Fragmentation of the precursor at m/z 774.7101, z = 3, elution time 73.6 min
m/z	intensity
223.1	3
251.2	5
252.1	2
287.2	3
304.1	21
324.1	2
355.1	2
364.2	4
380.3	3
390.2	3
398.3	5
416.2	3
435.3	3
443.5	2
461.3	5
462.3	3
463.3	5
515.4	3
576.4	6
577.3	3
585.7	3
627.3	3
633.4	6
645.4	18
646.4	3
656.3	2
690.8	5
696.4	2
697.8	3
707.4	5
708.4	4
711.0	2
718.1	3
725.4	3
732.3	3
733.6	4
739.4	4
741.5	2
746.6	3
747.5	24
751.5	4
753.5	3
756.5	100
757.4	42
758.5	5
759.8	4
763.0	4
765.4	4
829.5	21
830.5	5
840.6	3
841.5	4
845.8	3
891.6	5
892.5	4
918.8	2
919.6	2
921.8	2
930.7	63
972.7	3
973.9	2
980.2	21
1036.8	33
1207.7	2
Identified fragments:
930.7: y15(2+)
1036.8: y17(2+)
747.5: b12(2+)
980.2: y16(2+)
829.5: y7
633.4: y5
463.3: b4
690.8: b11(2+)
251.2: b2
830.5: y7 isotope
364.2: b3
732.3: y6
223.1: a2
Shortlist:
1. SYLVPDQMFYNIPVPPEYK plus a sodium ion in place of a proton (+21.982 Da), site not determined (about even)
Neutral mass: 2321.108 Da

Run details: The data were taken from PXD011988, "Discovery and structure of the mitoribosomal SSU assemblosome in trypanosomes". The specimen is from Trypanosoma brucei brucei TREU927. Affinity-purified small subunit assembly intermediate of the Trypanosoma brucei mitochondrial ribosome was analysed by LC-MS/MS to inventory mitoribosomal proteins and maturation factors. The inventory supported a cryo-EM structure. No comparison groups are designed. Experimental condition: strain: TREU927; material: affinity-purified mitoribosomal small subunit assembly intermediate. enzyme=trypsin. Instrument used: LTQ Orbitrap Elite. Fragments were measured at unit resolution, so match them within 0.5 m/z.